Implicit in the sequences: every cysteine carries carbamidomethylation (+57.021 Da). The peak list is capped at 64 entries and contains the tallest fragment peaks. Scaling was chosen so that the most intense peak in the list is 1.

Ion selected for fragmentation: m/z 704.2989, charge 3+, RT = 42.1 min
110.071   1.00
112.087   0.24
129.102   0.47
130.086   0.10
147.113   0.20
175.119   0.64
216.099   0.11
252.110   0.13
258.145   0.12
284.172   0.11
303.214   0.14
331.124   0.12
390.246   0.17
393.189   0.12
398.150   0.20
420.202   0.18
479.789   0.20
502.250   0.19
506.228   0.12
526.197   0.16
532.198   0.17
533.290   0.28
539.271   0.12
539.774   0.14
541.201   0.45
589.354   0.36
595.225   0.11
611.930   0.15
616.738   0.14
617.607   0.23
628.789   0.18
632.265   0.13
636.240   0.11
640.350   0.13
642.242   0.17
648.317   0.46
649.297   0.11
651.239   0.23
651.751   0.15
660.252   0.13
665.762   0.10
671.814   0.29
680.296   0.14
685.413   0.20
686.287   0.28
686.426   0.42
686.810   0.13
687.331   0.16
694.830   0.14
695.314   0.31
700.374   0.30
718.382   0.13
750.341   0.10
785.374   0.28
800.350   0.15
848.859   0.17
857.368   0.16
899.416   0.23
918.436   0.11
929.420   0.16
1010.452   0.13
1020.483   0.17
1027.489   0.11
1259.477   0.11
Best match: MEHNNNDTQQNHDLMNR
Chance of being right: 99%
Mass error: +2.1 ppm
Intensity explained: 37%
Bonds covered: 11 of 16
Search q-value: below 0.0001
Ions assigned:
110.071  immonium H
112.087  immonium R-17
175.119  y1
331.124  int(NDT)
393.189  y6^2+
398.150  b3
420.202  y3
533.290  y4
617.607  y15^3+
628.789  y10^2+
648.317  y5
785.374  y6
800.350  y13^2+
848.859  y14-17^2+
857.368  y14^2+
899.416  y7
1010.452  y8-17
1027.489  y8

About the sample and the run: Organism: Mus musculus. The proteins underwent trypsin digestion. Instrument: Orbitrap Exploris 480; fragmentation: HCD.